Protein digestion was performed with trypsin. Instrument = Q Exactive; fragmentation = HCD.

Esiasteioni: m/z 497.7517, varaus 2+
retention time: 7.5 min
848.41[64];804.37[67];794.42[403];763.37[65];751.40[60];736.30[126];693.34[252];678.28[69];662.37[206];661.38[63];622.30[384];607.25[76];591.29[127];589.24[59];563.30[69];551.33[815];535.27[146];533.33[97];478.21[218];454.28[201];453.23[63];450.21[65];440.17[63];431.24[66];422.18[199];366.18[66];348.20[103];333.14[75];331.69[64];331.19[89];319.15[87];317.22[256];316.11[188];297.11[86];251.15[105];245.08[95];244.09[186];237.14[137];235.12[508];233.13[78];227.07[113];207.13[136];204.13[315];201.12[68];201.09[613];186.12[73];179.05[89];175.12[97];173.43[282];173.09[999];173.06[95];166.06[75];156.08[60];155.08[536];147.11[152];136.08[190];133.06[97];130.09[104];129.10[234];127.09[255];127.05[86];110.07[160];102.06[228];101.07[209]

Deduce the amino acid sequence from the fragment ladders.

The precursor's neutral mass is 993.489 Da, given m/z 497.7517 and charge 2+.

From a start of water plus a proton (19.018), the y ions read from the C-terminal end:
y1 147.11: +128.09 = K
y2 204.13: +57.02 = G
y3 317.22: +113.09 = L/I
y4 454.28: +137.06 = H
y5 551.33: +97.05 = P
y7 794.42: +243.09 = possibly D + Q, or E + N, or G + W (order not shown)
Remaining mass between the last y ion and MH+: 200.08 = possibly A + E (order not shown)

In the b series, reading runs from the N-terminus and begins at a proton (1.007):
b2 201.09: +200.08 = possibly A + E (order not shown)
b3 316.11: +115.02 = D
b(n) 678.28: +362.17 = a gap, not read here
What is left from the last b ion to MH+ less water: 298.21 = a gap, not read here

From b 316.11, y 551.33 and the neutral mass: 128.06 = Q

Combined: <gap 200.08>DQPHLGK. These steps give only the mass of each gap. L = Leu or Ile.

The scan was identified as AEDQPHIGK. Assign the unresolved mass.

AE weighs 200.080, for the gap of 200.08.
Calculated mass 993.488 Da; observed 993.489 Da.

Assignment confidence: 99%
Peak labels: 101.07 [immonium Q]; 102.06 [immonium E]; 110.07 [immonium H]; 129.10 [y1-H2O]; 130.09 [y1-NH3]; 147.11 [y1]; 173.09 [a2]; 186.12 [y2-H2O]; 201.09 [b2]; 204.13 [y2]; 207.13 [int(PH-CO)]; 227.07 [int(ED-H2O)]; 235.12 [int(PH)]; 244.09 [int(DQ)]; 245.08 [int(ED)]; 251.15 [int(HI)]; 316.11 [b3]; 317.22 [y3]; 331.69 [y6-NH3(2+)]; 348.20 [int(PHI)]; 453.23 [y8-H2O(2+)]; 454.28 [y4]; 478.21 [int(DQPH)]; 551.33 [y5]; 662.37 [y6-NH3]; 678.28 [b6]; 794.42 [y7]